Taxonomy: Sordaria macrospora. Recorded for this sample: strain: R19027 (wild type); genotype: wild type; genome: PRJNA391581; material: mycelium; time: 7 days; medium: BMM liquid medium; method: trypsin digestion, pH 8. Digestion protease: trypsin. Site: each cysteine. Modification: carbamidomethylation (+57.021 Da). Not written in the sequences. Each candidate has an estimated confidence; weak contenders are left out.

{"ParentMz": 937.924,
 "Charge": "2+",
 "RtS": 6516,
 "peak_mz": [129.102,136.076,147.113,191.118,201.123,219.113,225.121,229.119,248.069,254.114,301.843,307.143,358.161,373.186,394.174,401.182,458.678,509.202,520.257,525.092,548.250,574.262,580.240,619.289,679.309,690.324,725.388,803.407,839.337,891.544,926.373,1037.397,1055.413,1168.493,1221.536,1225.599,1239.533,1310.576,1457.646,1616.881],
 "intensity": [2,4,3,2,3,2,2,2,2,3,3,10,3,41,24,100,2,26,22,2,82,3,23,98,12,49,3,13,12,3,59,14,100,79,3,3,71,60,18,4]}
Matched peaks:
147.113 y_1 +K
307.143 y_2 +C
394.174 y_3 +S
509.202 y_4 +D
580.240 y_5 +A
679.309 y_6 +V
839.337 y_7 +C
926.373 y_8 +S
1055.413 y_9 +E
1168.493 y_10 +I
1239.533 y_11 +A
1310.576 y_12 +A
1457.646 y_13 +F
129.102 y_1-H2O
1037.397 y_9-H2O
1221.536 y_11-H2O
254.114 b_3-NH3
401.182 b_4-NH3
548.250 b_5-NH3
619.289 b_6-NH3
690.324 b_7-NH3
803.407 b_8-NH3
191.118 internal AF-CO
219.113 internal AF
248.069 internal SC
Top candidate: QAAFFAAIESCVADSCK (confident)
Modified residues: only the fixed ones
Calculated mass: 1873.8339 Da
Bond coverage: 13 of 16
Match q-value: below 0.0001
From protein: CFEM domain-containing protein (SMACR_05192, A0A8S8ZNW4)
Taxon: Sordaria macrospora
Precursor neutral mass: 1873.833 Da
Residues the ladder does not order: Q1-F4